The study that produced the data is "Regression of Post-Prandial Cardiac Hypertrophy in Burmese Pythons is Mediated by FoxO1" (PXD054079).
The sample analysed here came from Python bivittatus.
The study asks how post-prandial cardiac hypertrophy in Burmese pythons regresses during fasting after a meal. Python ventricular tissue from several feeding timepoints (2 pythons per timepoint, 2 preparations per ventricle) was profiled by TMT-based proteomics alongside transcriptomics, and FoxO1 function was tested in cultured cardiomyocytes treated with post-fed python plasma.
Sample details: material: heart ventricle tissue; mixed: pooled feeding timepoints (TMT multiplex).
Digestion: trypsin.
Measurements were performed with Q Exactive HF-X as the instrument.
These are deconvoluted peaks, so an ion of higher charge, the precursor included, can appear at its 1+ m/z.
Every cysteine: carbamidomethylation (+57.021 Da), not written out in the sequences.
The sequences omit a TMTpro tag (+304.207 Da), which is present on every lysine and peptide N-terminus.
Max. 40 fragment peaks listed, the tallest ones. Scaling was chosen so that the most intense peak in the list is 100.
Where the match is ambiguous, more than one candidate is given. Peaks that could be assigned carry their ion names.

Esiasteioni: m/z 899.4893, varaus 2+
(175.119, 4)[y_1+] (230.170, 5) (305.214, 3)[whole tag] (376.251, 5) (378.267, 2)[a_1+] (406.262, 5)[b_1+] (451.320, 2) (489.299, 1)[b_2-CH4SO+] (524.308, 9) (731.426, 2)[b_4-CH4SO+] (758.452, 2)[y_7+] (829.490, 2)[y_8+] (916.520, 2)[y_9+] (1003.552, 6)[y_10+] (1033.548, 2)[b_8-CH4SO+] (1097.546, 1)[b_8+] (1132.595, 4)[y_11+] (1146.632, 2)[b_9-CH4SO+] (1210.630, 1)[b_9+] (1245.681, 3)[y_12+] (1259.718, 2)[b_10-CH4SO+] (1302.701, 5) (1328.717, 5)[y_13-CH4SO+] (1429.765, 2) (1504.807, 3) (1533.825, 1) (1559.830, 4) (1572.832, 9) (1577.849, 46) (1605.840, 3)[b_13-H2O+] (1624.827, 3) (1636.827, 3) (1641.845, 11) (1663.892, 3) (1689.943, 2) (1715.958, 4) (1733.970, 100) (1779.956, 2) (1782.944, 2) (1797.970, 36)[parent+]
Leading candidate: TM(ox)LESSAGLIQTAR
Reliability: 90%
Explained intensity: 28%
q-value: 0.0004
Protein: Talin-1 isoform X1 (TLN1, A0A9F2WIY9)
Protein positions: 1621-1634
Precursor neutral mass: 1796.964 Da